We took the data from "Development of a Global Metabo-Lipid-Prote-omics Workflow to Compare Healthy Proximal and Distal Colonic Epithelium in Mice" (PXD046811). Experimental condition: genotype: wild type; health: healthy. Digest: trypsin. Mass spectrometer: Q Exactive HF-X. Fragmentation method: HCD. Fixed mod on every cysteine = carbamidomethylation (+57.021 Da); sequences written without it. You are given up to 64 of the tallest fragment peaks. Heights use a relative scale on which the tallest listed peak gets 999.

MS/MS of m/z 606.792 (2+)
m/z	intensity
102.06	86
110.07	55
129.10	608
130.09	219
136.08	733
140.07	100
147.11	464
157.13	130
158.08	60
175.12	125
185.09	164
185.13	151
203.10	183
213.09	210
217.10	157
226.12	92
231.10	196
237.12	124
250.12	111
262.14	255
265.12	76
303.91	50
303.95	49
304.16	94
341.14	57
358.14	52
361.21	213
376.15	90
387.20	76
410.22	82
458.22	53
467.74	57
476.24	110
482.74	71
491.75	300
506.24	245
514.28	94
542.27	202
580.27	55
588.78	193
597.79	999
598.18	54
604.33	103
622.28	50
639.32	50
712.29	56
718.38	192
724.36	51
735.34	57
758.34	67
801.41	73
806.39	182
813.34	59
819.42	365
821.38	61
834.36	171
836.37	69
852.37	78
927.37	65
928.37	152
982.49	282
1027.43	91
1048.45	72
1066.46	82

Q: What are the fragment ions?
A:
y1: 147.11
y2: 262.14
y3: 361.21
y4: 476.24
y5: 604.33
y6: 718.38
y7: 819.42
y7++: 410.22
y8: 982.49
y8++: 491.75
y9++: 542.27
b2: 231.10
b7: 852.37
b9: 1066.46
y1-H2O: 129.10
y1-NH3: 130.09
y4-H2O: 458.22
y7-H2O: 801.41
y8-H2O++: 482.74
b2-H2O: 213.09
b3-H2O: 376.15
b7-H2O: 834.36
b9-H2O: 1048.45
a1: 102.06
a2: 203.10
precursor-H2O++: 597.79
internal TY-CO: 237.12
internal TY: 265.12
Imm-Y: 136.08

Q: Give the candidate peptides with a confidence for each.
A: ETYTNKDVDK (99%)

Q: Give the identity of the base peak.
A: For m/z 597.79, the assignment is precursor-H2O++: the whole peptide after loss of water.